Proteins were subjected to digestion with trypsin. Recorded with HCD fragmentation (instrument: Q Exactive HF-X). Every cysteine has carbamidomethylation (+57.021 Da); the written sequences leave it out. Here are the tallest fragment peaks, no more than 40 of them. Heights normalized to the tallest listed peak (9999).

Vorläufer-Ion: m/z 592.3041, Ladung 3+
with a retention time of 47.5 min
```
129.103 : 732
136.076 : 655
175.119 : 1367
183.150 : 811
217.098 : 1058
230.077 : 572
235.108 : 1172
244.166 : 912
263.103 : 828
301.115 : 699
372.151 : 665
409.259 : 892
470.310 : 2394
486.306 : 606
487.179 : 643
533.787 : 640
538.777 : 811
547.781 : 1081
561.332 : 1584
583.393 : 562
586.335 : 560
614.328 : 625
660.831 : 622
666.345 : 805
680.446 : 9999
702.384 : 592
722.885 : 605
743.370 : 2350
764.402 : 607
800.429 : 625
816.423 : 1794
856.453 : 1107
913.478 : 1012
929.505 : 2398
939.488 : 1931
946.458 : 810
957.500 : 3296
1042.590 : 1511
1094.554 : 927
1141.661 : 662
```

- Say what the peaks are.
  244.166 → y(2)
486.306 → y(4)
702.384 → y(6)
816.423 → y(7)
929.505 → y(8)
1042.590 → y(9)
1141.661 → y(10)
263.103 → b(2)
129.103 → y(1)-18
235.108 → a(2)
301.115 → DNA internal
372.151 → DNAA internal

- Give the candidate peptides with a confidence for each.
  1) FDDNAAVIINTDKNPK (0.99)
Apparently also in the isolation window: REQSLELTHPLPVVR [z=3] - y(1) 175.119, y(4) 470.310, y(5) 583.393, b(5) 614.328, y(6) 680.446, b(6) 743.370, b(7) 856.453, b(8) 957.500